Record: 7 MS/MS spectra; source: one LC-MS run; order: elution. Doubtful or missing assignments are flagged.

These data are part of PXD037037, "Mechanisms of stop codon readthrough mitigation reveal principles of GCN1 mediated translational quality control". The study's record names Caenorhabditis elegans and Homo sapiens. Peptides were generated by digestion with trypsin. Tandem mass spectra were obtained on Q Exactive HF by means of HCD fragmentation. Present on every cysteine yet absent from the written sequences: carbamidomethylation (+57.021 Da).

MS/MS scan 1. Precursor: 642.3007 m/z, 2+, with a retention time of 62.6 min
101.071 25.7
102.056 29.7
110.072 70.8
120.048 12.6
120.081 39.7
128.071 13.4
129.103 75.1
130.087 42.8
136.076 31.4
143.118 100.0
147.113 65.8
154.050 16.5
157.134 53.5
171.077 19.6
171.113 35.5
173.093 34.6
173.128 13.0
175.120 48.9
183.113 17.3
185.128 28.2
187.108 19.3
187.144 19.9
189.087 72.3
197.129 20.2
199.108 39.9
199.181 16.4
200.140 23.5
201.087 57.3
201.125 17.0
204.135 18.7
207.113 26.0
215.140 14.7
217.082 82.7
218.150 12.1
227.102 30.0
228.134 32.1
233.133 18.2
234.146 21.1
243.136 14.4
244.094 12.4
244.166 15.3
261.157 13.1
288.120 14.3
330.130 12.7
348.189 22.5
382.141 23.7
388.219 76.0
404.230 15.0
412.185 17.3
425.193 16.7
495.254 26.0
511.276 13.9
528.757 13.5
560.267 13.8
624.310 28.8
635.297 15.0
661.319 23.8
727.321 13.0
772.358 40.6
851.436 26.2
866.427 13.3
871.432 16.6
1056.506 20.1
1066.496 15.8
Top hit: SEAEELEFSNK via the M+1 peak (prob. 0.90)
Labelled peaks:
101.071 25.7 (?)
102.056 29.7 (imm. E)
110.072 70.8 (?)
120.048 12.6 (?)
120.081 39.7 (imm. F)
128.071 13.4 (?)
129.103 75.1 (y1-H2O)
130.087 42.8 (y1-NH3)
136.076 31.4 (?)
143.118 100.0 (?)
147.113 65.8 (y1)
154.050 16.5 (?)
157.134 53.5 (?)
171.077 19.6 (?)
171.113 35.5 (?)
173.093 34.6 (?)
173.128 13.0 (?)
175.120 48.9 (?)
183.113 17.3 (?)
185.128 28.2 (?)
187.108 19.3 (?)
187.144 19.9 (?)
189.087 72.3 (a2)
197.129 20.2 (?)
199.108 39.9 (?)
199.181 16.4 (?)
200.140 23.5 (?)
201.087 57.3 (?)
201.125 17.0 (?)
204.135 18.7 (?)
207.113 26.0 (?)
215.140 14.7 (?)
217.082 82.7 (b2)
218.150 12.1 (?)
227.102 30.0 (?)
228.134 32.1 (?)
233.133 18.2 (?)
234.146 21.1 (?)
243.136 14.4 (?)
244.094 12.4 (?)
244.166 15.3 (?)
261.157 13.1 (y2)
288.120 14.3 (b3)
330.130 12.7 (internal EAE)
348.189 22.5 (y3)
382.141 23.7 (?)
388.219 76.0 (?)
404.230 15.0 (?)
412.185 17.3 (?)
425.193 16.7 (?)
495.254 26.0 (y4)
511.276 13.9 (?)
528.757 13.5 (?)
560.267 13.8 (?)
624.310 28.8 (?)
635.297 15.0 (?)
661.319 23.8 (?)
727.321 13.0 (?)
772.358 40.6 (?)
851.436 26.2 (?)
866.427 13.3 (y7)
871.432 16.6 (?)
1056.506 20.1 (?)
1066.496 15.8 (y9)

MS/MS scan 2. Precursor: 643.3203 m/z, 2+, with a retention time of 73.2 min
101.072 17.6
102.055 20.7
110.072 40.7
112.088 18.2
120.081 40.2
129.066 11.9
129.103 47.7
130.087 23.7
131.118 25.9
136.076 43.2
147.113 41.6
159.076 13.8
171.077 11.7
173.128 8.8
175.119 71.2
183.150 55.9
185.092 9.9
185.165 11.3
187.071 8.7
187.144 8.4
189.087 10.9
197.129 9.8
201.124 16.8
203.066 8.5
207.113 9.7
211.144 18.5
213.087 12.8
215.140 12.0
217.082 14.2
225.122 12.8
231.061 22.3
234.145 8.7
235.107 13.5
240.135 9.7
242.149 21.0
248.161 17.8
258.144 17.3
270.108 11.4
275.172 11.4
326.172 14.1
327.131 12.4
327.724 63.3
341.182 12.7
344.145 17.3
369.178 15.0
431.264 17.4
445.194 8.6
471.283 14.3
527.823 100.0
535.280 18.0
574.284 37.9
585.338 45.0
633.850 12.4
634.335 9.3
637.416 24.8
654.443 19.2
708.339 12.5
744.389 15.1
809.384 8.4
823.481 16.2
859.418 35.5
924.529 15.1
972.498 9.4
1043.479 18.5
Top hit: TDPIN(deam)GLPNDTK (prob. 0.99)
Labelled peaks:
101.072 17.6 (?)
102.055 20.7 (?)
110.072 40.7 (?)
112.088 18.2 (?)
120.081 40.2 (?)
129.066 11.9 (?)
129.103 47.7 (y1-H2O)
130.087 23.7 (y1-NH3)
131.118 25.9 (?)
136.076 43.2 (?)
147.113 41.6 (y1)
159.076 13.8 (?)
171.077 11.7 (?)
173.128 8.8 (?)
175.119 71.2 (?)
183.150 55.9 (?)
185.092 9.9 (?)
185.165 11.3 (?)
187.071 8.7 (?)
187.144 8.4 (?)
189.087 10.9 (a2)
197.129 9.8 (?)
201.124 16.8 (?)
203.066 8.5 (?)
207.113 9.7 (?)
211.144 18.5 (?)
213.087 12.8 (?)
215.140 12.0 (?)
217.082 14.2 (b2)
225.122 12.8 (?)
231.061 22.3 (?)
234.145 8.7 (?)
235.107 13.5 (?)
240.135 9.7 (?)
242.149 21.0 (?)
248.161 17.8 (y2)
258.144 17.3 (?)
270.108 11.4 (?)
275.172 11.4 (?)
326.172 14.1 (?)
327.131 12.4 (?)
327.724 63.3 (?)
341.182 12.7 (?)
344.145 17.3 (?)
369.178 15.0 (?)
431.264 17.4 (?)
445.194 8.6 (?)
471.283 14.3 (?)
527.823 100.0 (?)
535.280 18.0 (y10(2+))
574.284 37.9 (y5)
585.338 45.0 (?)
633.850 12.4 (?)
634.335 9.3 (?)
637.416 24.8 (?)
654.443 19.2 (?)
708.339 12.5 (?)
744.389 15.1 (y7)
809.384 8.4 (?)
823.481 16.2 (?)
859.418 35.5 (y8)
924.529 15.1 (?)
972.498 9.4 (y9)
1043.479 18.5 (?)

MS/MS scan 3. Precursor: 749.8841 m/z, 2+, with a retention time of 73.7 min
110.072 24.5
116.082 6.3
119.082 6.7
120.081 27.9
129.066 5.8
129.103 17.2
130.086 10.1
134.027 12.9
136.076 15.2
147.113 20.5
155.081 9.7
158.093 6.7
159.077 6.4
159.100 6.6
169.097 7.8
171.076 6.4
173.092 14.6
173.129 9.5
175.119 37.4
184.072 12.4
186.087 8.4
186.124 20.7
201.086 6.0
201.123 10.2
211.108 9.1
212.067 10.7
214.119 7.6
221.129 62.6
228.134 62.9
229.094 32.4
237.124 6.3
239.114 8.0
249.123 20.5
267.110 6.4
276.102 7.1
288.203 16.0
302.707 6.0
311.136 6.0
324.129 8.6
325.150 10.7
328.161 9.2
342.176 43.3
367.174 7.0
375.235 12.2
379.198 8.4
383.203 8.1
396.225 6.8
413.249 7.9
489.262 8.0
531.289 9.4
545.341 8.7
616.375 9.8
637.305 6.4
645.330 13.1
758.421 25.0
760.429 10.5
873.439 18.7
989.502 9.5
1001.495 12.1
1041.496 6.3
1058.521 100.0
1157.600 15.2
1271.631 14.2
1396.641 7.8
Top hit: INNVGQDINNRLE (prob. 0.99)
Labelled peaks:
110.072 24.5 (?)
116.082 6.3 (?)
119.082 6.7 (?)
120.081 27.9 (?)
129.066 5.8 (?)
129.103 17.2 (?)
130.086 10.1 (?)
134.027 12.9 (?)
136.076 15.2 (?)
147.113 20.5 (?)
155.081 9.7 (?)
158.093 6.7 (?)
159.077 6.4 (?)
159.100 6.6 (?)
169.097 7.8 (?)
171.076 6.4 (?)
173.092 14.6 (?)
173.129 9.5 (?)
175.119 37.4 (?)
184.072 12.4 (?)
186.087 8.4 (?)
186.124 20.7 (?)
201.086 6.0 (?)
201.123 10.2 (?)
211.108 9.1 (b2-NH3)
212.067 10.7 (?)
214.119 7.6 (?)
221.129 62.6 (?)
228.134 62.9 (b2)
229.094 32.4 (?)
237.124 6.3 (?)
239.114 8.0 (?)
249.123 20.5 (?)
267.110 6.4 (?)
276.102 7.1 (?)
288.203 16.0 (?)
302.707 6.0 (?)
311.136 6.0 (?)
324.129 8.6 (?)
325.150 10.7 (b3-NH3)
328.161 9.2 (internal NNV)
342.176 43.3 (b3)
367.174 7.0 (?)
375.235 12.2 (?)
379.198 8.4 (?)
383.203 8.1 (?)
396.225 6.8 (?)
413.249 7.9 (?)
489.262 8.0 (?)
531.289 9.4 (y4)
545.341 8.7 (?)
616.375 9.8 (?)
637.305 6.4 (?)
645.330 13.1 (y5)
758.421 25.0 (y6)
760.429 10.5 (?)
873.439 18.7 (y7)
989.502 9.5 (?)
1001.495 12.1 (y8)
1041.496 6.3 (y9-NH3)
1058.521 100.0 (y9)
1157.600 15.2 (y10)
1271.631 14.2 (y11)
1396.641 7.8 (?)

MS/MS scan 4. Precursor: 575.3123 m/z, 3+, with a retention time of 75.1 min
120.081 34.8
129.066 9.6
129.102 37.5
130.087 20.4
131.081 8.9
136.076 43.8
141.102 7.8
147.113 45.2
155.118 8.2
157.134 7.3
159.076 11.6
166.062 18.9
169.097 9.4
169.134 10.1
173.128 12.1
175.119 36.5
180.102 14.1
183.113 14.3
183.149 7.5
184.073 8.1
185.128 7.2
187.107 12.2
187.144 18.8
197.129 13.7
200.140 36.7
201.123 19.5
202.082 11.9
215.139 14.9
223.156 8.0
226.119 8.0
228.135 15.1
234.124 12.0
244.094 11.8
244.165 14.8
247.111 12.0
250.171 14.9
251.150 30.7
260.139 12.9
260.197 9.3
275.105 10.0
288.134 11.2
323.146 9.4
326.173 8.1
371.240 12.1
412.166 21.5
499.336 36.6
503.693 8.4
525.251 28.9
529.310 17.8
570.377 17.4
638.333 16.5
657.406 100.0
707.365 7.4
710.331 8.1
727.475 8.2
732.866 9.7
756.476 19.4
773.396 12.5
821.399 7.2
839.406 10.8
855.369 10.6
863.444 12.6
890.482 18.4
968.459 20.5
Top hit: IHCLISN(deam)EVSAPVRK (prob. 0.85)
Labelled peaks:
120.081 34.8 (?)
129.066 9.6 (?)
129.102 37.5 (y1-H2O)
130.087 20.4 (y1-NH3)
131.081 8.9 (?)
136.076 43.8 (?)
141.102 7.8 (?)
147.113 45.2 (y1)
155.118 8.2 (?)
157.134 7.3 (?)
159.076 11.6 (?)
166.062 18.9 (?)
169.097 9.4 (?)
169.134 10.1 (?)
173.128 12.1 (?)
175.119 36.5 (?)
180.102 14.1 (?)
183.113 14.3 (?)
183.149 7.5 (?)
184.073 8.1 (?)
185.128 7.2 (?)
187.107 12.2 (?)
187.144 18.8 (?)
197.129 13.7 (?)
200.140 36.7 (?)
201.123 19.5 (?)
202.082 11.9 (?)
215.139 14.9 (?)
223.156 8.0 (a2)
226.119 8.0 (?)
228.135 15.1 (?)
234.124 12.0 (?)
244.094 11.8 (?)
244.165 14.8 (?)
247.111 12.0 (?)
250.171 14.9 (y4(2+))
251.150 30.7 (b2)
260.139 12.9 (?)
260.197 9.3 (?)
275.105 10.0 (?)
288.134 11.2 (?)
323.146 9.4 (?)
326.173 8.1 (?)
371.240 12.1 (?)
412.166 21.5 (?)
499.336 36.6 (y4)
503.693 8.4 (?)
525.251 28.9 (b9-H2O(2+))
529.310 17.8 (?)
570.377 17.4 (y5)
638.333 16.5 (?)
657.406 100.0 (y6)
707.365 7.4 (?)
710.331 8.1 (?)
727.475 8.2 (?)
732.866 9.7 (?)
756.476 19.4 (y7)
773.396 12.5 (?)
821.399 7.2 (b7-H2O)
839.406 10.8 (b7)
855.369 10.6 (?)
863.444 12.6 (?)
890.482 18.4 (?)
968.459 20.5 (b8)

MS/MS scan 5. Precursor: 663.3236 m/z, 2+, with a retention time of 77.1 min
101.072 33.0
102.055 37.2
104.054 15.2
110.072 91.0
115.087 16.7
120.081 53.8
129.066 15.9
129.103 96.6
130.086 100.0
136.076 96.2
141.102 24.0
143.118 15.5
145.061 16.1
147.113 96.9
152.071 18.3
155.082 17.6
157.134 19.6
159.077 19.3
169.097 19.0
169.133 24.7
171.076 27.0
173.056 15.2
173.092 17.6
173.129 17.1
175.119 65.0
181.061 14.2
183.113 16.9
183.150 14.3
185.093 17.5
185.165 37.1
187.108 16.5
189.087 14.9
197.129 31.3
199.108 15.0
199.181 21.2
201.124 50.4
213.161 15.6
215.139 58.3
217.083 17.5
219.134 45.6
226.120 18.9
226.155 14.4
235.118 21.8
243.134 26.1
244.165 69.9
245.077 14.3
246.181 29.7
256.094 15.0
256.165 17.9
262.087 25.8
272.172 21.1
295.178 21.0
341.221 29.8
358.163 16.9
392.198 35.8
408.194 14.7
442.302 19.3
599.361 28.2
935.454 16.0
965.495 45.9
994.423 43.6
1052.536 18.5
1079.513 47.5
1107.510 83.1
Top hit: GDTSGAYRDALLS (prob. 0.80)
Labelled peaks:
101.072 33.0 (?)
102.055 37.2 (?)
104.054 15.2 (?)
110.072 91.0 (?)
115.087 16.7 (?)
120.081 53.8 (?)
129.066 15.9 (?)
129.103 96.6 (?)
130.086 100.0 (?)
136.076 96.2 (imm. Y)
141.102 24.0 (?)
143.118 15.5 (?)
145.061 16.1 (a2)
147.113 96.9 (?)
152.071 18.3 (?)
155.082 17.6 (?)
157.134 19.6 (?)
159.077 19.3 (?)
169.097 19.0 (?)
169.133 24.7 (?)
171.076 27.0 (?)
173.056 15.2 (b2)
173.092 17.6 (?)
173.129 17.1 (?)
175.119 65.0 (?)
181.061 14.2 (?)
183.113 16.9 (?)
183.150 14.3 (?)
185.093 17.5 (?)
185.165 37.1 (?)
187.108 16.5 (?)
189.087 14.9 (?)
197.129 31.3 (?)
199.108 15.0 (?)
199.181 21.2 (?)
201.124 50.4 (y2-H2O)
213.161 15.6 (?)
215.139 58.3 (?)
217.083 17.5 (?)
219.134 45.6 (y2)
226.120 18.9 (?)
226.155 14.4 (?)
235.118 21.8 (?)
243.134 26.1 (?)
244.165 69.9 (?)
245.077 14.3 (?)
246.181 29.7 (?)
256.094 15.0 (b3-H2O)
256.165 17.9 (?)
262.087 25.8 (?)
272.172 21.1 (?)
295.178 21.0 (?)
341.221 29.8 (?)
358.163 16.9 (?)
392.198 35.8 (?)
408.194 14.7 (?)
442.302 19.3 (?)
599.361 28.2 (?)
935.454 16.0 (?)
965.495 45.9 (y9)
994.423 43.6 (b10)
1052.536 18.5 (y10)
1079.513 47.5 (a11)
1107.510 83.1 (b11)

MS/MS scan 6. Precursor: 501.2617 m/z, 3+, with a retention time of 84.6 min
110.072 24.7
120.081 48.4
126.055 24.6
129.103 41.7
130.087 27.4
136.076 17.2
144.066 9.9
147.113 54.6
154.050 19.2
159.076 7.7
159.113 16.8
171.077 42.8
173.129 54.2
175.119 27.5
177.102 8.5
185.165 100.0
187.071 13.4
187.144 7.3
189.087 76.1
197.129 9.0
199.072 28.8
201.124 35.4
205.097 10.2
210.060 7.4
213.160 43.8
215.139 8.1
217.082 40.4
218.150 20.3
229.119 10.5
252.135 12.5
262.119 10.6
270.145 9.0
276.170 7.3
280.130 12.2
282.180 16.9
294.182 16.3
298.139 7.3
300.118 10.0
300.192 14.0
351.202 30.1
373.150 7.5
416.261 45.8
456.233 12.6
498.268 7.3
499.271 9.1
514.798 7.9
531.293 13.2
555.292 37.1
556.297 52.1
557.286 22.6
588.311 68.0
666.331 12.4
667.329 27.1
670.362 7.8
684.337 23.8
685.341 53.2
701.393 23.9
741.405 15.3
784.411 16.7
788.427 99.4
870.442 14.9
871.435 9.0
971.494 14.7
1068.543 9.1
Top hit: SETVITEALTGHSR via the M+1 peak (prob. 0.99)
Labelled peaks:
110.072 24.7 (imm. H)
120.081 48.4 (?)
126.055 24.6 (?)
129.103 41.7 (?)
130.087 27.4 (?)
136.076 17.2 (?)
144.066 9.9 (?)
147.113 54.6 (?)
154.050 19.2 (?)
159.076 7.7 (?)
159.113 16.8 (?)
171.077 42.8 (?)
173.129 54.2 (?)
175.119 27.5 (y1)
177.102 8.5 (?)
185.165 100.0 (?)
187.071 13.4 (?)
187.144 7.3 (?)
189.087 76.1 (a2)
197.129 9.0 (?)
199.072 28.8 (b2-H2O)
201.124 35.4 (?)
205.097 10.2 (?)
210.060 7.4 (?)
213.160 43.8 (?)
215.139 8.1 (?)
217.082 40.4 (b2)
218.150 20.3 (?)
229.119 10.5 (?)
252.135 12.5 (?)
262.119 10.6 (?)
270.145 9.0 (?)
276.170 7.3 (?)
280.130 12.2 (?)
282.180 16.9 (?)
294.182 16.3 (?)
298.139 7.3 (?)
300.118 10.0 (b3-H2O)
300.192 14.0 (?)
351.202 30.1 (?)
373.150 7.5 (?)
416.261 45.8 (?)
456.233 12.6 (y4)
498.268 7.3 (?)
499.271 9.1 (?)
514.798 7.9 (?)
531.293 13.2 (?)
555.292 37.1 (?)
556.297 52.1 (?)
557.286 22.6 (y5)
588.311 68.0 (?)
666.331 12.4 (?)
667.329 27.1 (?)
670.362 7.8 (y6)
684.337 23.8 (?)
685.341 53.2 (?)
701.393 23.9 (?)
741.405 15.3 (y7)
784.411 16.7 (?)
788.427 99.4 (?)
870.442 14.9 (y8)
871.435 9.0 (?)
971.494 14.7 (y9)
1068.543 9.1 (?)

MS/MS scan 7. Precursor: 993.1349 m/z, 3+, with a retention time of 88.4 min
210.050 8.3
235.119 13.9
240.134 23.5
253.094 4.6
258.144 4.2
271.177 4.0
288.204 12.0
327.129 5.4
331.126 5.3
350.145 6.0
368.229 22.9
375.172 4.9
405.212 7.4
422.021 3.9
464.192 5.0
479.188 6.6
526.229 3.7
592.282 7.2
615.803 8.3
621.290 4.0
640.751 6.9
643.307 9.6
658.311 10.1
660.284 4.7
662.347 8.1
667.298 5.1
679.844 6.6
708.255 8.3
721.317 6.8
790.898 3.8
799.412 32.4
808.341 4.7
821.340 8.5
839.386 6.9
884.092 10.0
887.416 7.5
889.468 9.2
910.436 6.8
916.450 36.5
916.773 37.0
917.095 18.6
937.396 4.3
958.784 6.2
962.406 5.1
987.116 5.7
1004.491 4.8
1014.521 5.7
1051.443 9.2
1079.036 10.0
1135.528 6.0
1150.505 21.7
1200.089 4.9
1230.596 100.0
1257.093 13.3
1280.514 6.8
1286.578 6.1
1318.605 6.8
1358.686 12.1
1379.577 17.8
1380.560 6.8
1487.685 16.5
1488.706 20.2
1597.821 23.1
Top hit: NDPHDEIESENVPAAKPEDNISASELR via the M+1 peak (prob. 0.90)
Labelled peaks:
210.050 8.3 (?)
235.119 13.9 (internal PH)
240.134 23.5 (internal PAA)
253.094 4.6 (internal HD)
258.144 4.2 (?)
271.177 4.0 (y2-NH3)
288.204 12.0 (y2)
327.129 5.4 (b3)
331.126 5.3 (internal SEN)
350.145 6.0 (internal DPH)
368.229 22.9 (internal PAAK)
375.172 4.9 (?)
405.212 7.4 (?)
422.021 3.9 (?)
464.192 5.0 (b4)
479.188 6.6 (internal PHDE)
526.229 3.7 (?)
592.282 7.2 (?)
615.803 8.3 (y11(2+))
621.290 4.0 (?)
640.751 6.9 (b11(2+))
643.307 9.6 (?)
658.311 10.1 (?)
660.284 4.7 (?)
662.347 8.1 (y6)
667.298 5.1 (?)
679.844 6.6 (y12(2+))
708.255 8.3 (b6)
721.317 6.8 (internal PHDEIE)
790.898 3.8 (y15-NH3(2+))
799.412 32.4 (y15(2+))
808.341 4.7 (?)
821.340 8.5 (b7)
839.386 6.9 (?)
884.092 10.0 (y24(3+))
887.416 7.5 (?)
889.468 9.2 (y8)
910.436 6.8 (?)
916.450 36.5 (?)
916.773 37.0 (?)
917.095 18.6 (?)
937.396 4.3 (?)
958.784 6.2 (?)
962.406 5.1 (?)
987.116 5.7 (prec-NH3(3+))
1004.491 4.8 (y9)
1014.521 5.7 (?)
1051.443 9.2 (?)
1079.036 10.0 (?)
1135.528 6.0 (?)
1150.505 21.7 (?)
1200.089 4.9 (?)
1230.596 100.0 (y11)
1257.093 13.3 (y23(2+))
1280.514 6.8 (b11)
1286.578 6.1 (?)
1318.605 6.8 (?)
1358.686 12.1 (y12)
1379.577 17.8 (b12)
1380.560 6.8 (?)
1487.685 16.5 (?)
1488.706 20.2 (?)
1597.821 23.1 (y15)